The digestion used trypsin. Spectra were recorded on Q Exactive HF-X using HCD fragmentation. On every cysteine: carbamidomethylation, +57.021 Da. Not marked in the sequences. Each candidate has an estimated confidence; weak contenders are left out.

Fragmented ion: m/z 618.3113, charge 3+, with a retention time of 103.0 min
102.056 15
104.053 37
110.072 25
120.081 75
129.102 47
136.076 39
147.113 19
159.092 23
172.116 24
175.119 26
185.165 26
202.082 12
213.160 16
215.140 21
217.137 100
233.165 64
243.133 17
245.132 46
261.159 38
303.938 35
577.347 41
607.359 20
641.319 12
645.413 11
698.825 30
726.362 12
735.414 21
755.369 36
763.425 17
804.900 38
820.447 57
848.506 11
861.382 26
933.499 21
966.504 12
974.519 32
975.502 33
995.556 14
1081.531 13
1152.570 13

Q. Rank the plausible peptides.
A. MLVLDEADEMLNKGFK
Match probability: 0.99

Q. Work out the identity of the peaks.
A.
  102.056 E immonium
  104.053 M immonium
  120.081 F immonium
  129.102 y1-H2O
  147.113 y1
  185.165 LV-CO internal
  213.160 LV internal
  217.137 a2
  245.132 b2
  641.319 y11^2
  698.825 y12^2
  755.369 y13^2
  804.900 y14^2
  820.447 y7-NH3
  966.504 y8
  1081.531 y9
  1152.570 y10

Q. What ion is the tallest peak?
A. m/z 217.137 = a2; the first 2 residues (ML), charge 1+, minus CO.

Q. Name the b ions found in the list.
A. b2.

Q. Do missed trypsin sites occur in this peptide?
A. Cleavage did not occur after K13; the total is 1.

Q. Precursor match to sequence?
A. m/z (calc) = 618.3110; error = +0.5 ppm.